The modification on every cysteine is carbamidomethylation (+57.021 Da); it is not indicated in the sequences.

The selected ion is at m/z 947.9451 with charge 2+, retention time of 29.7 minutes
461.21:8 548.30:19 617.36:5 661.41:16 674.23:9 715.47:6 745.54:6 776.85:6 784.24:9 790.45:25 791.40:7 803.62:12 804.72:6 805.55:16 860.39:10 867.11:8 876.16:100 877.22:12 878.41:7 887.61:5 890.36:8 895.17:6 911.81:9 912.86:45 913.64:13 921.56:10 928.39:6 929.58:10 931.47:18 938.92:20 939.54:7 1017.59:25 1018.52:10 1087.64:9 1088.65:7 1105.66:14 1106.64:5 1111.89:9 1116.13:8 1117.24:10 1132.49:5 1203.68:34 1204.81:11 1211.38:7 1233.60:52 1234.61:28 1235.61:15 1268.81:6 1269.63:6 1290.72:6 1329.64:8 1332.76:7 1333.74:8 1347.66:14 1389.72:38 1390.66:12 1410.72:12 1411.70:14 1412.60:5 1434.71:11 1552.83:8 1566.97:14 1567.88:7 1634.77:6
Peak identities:
m/z 461.21: y4
m/z 548.30: y5
m/z 661.41: y6
m/z 790.45: y7
m/z 1017.59: y10
m/z 1203.68: y11
m/z 1332.76: y12
m/z 1389.72: y13
m/z 1552.83: y14
m/z 776.85: y14^2
m/z 876.16: y16^2
m/z 878.41: b8
m/z 1105.66: b11
m/z 1234.61: b12
m/z 1347.66: b13
m/z 1434.71: b14
m/z 1634.77: b16
m/z 928.39: y9-H2O
m/z 929.58: y9-NH3
m/z 867.11: y16-H2O^2
m/z 674.23: b7-H2O
m/z 860.39: b8-H2O
m/z 931.47: b9-H2O
m/z 1087.64: b11-H2O
m/z 1329.64: b13-H2O
m/z 938.92: precursor-H2O^2
m/z 791.40: y7 M+1
m/z 1018.52: y10 M+1
m/z 1088.65: b11-H2O M+1
m/z 1106.64: b11 M+1
m/z 1204.81: y11 M+1
m/z 1235.61: b12 M+1
m/z 1390.66: y13 M+1
Likeliest peptide: GSPTYGEWAGVELSAENK
Certainty: confident, 99%
PTMs: none | Precursor error: +0.6 ppm | Cleavages seen: 11 of 17 | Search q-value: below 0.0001 | Precursor neutral mass: 1893.876 Da

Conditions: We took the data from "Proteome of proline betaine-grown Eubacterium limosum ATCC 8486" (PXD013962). Material from Eubacterium limosum was analysed. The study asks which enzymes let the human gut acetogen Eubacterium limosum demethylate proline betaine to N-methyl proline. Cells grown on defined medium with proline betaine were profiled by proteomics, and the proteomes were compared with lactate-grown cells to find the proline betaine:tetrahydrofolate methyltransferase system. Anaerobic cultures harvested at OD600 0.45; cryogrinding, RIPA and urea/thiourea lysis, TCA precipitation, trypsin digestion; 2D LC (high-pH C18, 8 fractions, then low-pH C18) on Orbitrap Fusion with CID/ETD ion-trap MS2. Sample conditions: strain: ATCC 8486; material: cells; medium: defined medium with 50 mM proline betaine; treatment: growth substrate proline betaine. Cleavage enzyme: trypsin. The mass spectrometer was Orbitrap Fusion. Low-resolution MS/MS; allow 0.5 m/z on fragment masses.